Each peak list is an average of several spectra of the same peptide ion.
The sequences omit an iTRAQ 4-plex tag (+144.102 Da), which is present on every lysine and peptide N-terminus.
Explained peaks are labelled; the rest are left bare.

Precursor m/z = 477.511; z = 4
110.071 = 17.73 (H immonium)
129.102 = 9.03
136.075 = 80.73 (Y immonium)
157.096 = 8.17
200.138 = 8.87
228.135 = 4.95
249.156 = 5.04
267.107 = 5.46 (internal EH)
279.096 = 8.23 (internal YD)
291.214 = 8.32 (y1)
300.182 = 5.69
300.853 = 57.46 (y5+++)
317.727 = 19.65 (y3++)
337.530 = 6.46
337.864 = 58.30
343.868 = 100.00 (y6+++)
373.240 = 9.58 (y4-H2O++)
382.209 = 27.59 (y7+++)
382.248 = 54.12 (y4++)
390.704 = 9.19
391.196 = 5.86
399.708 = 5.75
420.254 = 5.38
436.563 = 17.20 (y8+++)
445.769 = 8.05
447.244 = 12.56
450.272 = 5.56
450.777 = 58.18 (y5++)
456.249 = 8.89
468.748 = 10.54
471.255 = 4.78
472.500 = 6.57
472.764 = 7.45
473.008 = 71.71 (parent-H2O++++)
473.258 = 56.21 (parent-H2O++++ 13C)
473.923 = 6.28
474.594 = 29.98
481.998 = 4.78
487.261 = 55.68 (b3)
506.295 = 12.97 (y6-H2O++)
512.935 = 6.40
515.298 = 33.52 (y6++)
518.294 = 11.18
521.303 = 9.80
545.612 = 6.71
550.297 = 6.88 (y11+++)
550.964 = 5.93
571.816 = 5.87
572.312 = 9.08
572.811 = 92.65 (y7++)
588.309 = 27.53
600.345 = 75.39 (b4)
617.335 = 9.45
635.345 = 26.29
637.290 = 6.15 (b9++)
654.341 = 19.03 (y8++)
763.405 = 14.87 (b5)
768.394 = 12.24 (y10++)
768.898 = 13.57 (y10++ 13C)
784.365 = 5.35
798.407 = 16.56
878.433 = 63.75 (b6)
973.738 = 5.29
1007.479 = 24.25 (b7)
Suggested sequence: NLDLYDEHEAKK
Estimated confidence: firm
PTMs: only the fixed ones; Matched intensity: 73%; Bond coverage: 10 of 11; Order not shown by the fragments: A10-K11

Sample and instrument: This sample is of Plasmodium falciparum origin. Fragmentation | HCD.